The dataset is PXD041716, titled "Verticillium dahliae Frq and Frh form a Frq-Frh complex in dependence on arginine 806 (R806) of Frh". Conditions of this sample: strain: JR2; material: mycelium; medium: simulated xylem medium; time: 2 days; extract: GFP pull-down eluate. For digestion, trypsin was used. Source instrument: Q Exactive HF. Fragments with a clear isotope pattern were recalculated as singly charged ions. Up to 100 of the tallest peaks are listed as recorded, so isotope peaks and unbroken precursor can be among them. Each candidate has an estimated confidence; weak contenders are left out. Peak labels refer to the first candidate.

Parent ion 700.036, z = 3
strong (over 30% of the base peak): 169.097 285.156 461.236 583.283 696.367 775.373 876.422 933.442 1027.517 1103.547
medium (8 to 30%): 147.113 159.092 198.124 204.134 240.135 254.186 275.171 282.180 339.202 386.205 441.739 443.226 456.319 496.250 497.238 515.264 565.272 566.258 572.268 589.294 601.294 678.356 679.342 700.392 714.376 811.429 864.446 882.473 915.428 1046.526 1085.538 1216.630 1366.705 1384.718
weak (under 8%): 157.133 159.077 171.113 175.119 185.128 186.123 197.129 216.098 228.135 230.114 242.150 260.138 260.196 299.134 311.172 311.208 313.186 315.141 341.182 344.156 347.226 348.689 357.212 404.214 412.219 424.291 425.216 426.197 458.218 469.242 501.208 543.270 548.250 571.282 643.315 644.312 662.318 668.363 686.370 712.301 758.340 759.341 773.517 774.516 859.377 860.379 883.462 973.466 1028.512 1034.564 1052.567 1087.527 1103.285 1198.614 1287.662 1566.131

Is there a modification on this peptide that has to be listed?
Yes, modified as follows: carbamidomethylation on the N-terminus.

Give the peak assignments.
933.442 → y9
696.367 → b7-H2O
583.283 → b6-H2O
1103.547 → y11
461.236 → y5
775.373 → y7
285.156 → b2
169.097 → internal-PA
876.422 → y8
589.294 → y6
1085.538 → y11-H2O
275.171 → y3
601.294 → b6
386.205 → b3
915.428 → y9-H2O
339.202 → internal-PAIG
204.134 → y2
714.376 → b7
572.268 → y6-NH3
811.429 → b8
1366.705 → y14-H2O
1046.526 → y10
1384.718 → y14
443.226 → b4
882.473 → b9
159.092 → imm. W
282.180 → internal-IPA
497.238 → b5-NH3
1216.630 → y12
147.113 → y1
496.250 → b5-H2O
425.216 → b4-H2O
404.214 → y4
171.113 → b1
186.123 → y2-H2O
426.197 → b4-NH3
1287.662 → y13
157.133 → internal-AI-CO
458.218 → y9-H2O^2
1052.567 → b11
543.270 → y11-H2O^2
216.098 → internal-NT
571.282 → y6-H2O
228.135 → internal-GLG
159.077 → internal-TG
185.128 → internal-AI
242.150 → internal-AIG
1198.614 → y12-H2O
344.156 → internal-NTGA
501.208 → internal-WQGE
230.114 → internal-TGA
758.340 → y7-NH3
1034.564 → b11-H2O

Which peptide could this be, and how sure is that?
1) [Carbamidomethyl]-LNTGASIPAIGLGTWQGEAGK (prob. 90%)

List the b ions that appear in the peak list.
b1, b2, b3, b4, b6, b7, b8, b9 and b11.

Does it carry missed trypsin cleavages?
No, none.